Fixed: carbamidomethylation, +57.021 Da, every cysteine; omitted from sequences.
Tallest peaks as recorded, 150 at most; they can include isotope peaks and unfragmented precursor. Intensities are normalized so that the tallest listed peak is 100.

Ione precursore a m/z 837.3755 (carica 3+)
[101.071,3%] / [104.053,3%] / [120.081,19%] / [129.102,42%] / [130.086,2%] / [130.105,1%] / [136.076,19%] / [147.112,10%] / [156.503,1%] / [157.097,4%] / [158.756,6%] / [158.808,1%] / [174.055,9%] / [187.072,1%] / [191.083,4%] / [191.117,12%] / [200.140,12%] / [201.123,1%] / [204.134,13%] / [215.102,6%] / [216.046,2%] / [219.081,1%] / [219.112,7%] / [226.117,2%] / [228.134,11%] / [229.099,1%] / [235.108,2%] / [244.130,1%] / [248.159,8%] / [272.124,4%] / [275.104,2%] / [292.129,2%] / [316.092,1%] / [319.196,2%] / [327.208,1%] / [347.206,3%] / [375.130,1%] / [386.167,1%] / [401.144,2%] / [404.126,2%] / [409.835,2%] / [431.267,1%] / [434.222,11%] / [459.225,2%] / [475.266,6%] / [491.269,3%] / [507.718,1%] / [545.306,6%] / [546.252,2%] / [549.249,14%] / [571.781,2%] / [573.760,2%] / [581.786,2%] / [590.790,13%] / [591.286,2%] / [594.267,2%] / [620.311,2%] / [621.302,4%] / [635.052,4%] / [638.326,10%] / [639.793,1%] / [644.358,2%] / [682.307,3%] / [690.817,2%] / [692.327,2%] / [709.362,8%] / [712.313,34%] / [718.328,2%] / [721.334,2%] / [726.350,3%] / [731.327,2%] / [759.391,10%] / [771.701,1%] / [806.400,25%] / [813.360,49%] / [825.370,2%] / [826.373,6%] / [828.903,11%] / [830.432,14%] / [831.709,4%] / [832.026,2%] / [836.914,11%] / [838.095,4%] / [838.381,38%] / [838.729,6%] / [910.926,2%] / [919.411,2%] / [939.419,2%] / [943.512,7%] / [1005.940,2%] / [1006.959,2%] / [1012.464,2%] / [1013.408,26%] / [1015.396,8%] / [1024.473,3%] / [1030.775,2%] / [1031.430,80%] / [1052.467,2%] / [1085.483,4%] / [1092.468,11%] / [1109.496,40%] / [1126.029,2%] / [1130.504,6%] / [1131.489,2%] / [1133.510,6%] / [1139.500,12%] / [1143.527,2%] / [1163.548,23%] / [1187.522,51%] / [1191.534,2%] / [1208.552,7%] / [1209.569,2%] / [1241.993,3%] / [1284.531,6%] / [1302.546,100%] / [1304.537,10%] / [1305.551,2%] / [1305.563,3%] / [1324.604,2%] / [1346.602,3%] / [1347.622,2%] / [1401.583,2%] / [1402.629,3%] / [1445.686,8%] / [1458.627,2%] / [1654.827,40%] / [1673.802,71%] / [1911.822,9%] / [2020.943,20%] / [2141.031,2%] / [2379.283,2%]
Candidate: AFKQYANDNGVDGVW[+31.9898]TYDDATK
How sure: fairly high
Chemical formula: C110H156N28O40
Theoretical neutral mass: 2509.1034 Da
Precursor mass error: +0.5 ppm
Explained intensity: 55%
Backbone bonds with an ion: 18 of 21
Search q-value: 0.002
Organism: Streptococcus sp.
Neutral mass: 2509.105 Da
Residues the ladder does not order: A1-F2, N7-N9
Assigned peaks: 147.11 y_1; 248.16 y_2; 319.20 y_3; 434.22 y_4; 549.25 y_5; 712.31 y_6; 813.36 y_7; 1031.43 y_8; 1130.50 y_9; 1187.52 y_10; 594.27 y_10²⁺; 1302.55 y_11; 1458.63 y_13; 219.11 b_2; 347.21 b_3; 475.27 b_4; 638.33 b_5; 709.36 b_6; 1052.47 b_9; 1109.50 b_10; 1208.55 b_11; 690.82 b_13²⁺; 129.10 y_1-H2O; 130.09 y_1-NH3; 1013.41 y_8-H2O; 1284.53 y_11-H2O; 620.31 b_5-H2O; 621.30 b_5-NH3; 1092.47 b_10-NH3; 546.25 b_10-H2O²⁺; 1191.53 b_11-NH3; 1305.56 b_12-H2O; 682.31 b_13-NH3²⁺; 191.12 a_2; 157.10 int. GV; 187.07 int. DA; 215.10 int. VD; 235.11 int. YA; 272.12 int. GVD; 292.13 int. QY; 386.17 int. DNGV; 101.07 immonium Q; 120.08 immonium F; 136.08 immonium Y; 130.11 y_1-H2O 13C

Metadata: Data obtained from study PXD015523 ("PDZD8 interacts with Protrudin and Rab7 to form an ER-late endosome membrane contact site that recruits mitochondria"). The origin of the sample is Homo sapiens. Recorded for this sample: strain: HCT116; material: cells; treatment: DSP crosslinking; extract: immunoprecipitation, on-bead tryptic digest. The protease here was trypsin. Spectra from Q Exactive Plus. Fragment m/z values are singly charged equivalents where a charge could be assigned, and as recorded otherwise.